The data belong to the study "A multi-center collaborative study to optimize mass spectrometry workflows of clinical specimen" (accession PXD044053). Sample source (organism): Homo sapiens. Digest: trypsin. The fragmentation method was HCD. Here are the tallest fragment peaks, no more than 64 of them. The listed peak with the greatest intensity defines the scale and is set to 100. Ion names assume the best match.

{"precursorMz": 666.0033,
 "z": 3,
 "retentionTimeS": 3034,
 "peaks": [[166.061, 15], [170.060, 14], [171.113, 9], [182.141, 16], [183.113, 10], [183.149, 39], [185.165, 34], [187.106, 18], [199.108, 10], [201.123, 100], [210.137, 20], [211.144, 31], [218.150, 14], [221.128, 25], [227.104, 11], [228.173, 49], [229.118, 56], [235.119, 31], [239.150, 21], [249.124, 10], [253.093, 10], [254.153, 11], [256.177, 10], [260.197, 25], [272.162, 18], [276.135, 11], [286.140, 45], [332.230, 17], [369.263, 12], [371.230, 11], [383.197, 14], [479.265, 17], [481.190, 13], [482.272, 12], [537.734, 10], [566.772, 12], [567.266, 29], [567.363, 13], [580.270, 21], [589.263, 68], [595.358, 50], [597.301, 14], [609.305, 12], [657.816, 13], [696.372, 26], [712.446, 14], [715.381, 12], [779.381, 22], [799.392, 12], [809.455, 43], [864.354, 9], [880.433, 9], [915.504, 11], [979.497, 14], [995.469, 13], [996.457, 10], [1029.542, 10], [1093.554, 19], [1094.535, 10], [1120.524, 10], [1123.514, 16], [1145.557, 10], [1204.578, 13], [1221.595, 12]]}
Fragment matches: {"332.23": "y2 +K(+57.02)K", "479.27": "y3 +M(+15.99)", "779.38": "y5 +NW", "979.50": "y7 +SL", "1093.55": "y8 +N", "1221.60": "y9 +Q", "799.39": "y12^2 +TFQ", "229.12": "b2 +VE", "286.14": "b3 +G", "915.50": "y7-CH4SO", "1029.54": "y8-CH4SO", "1204.58": "y9-NH3", "201.12": "a2", "272.16": "GLT internal"}
Top hit: VEGLTFQQNSLNWM(+15.99)K(+57.02)K (prob. 45%) or VEGLTFQQNSLNWM(+15.99)KK(+57.02) (prob. 25%)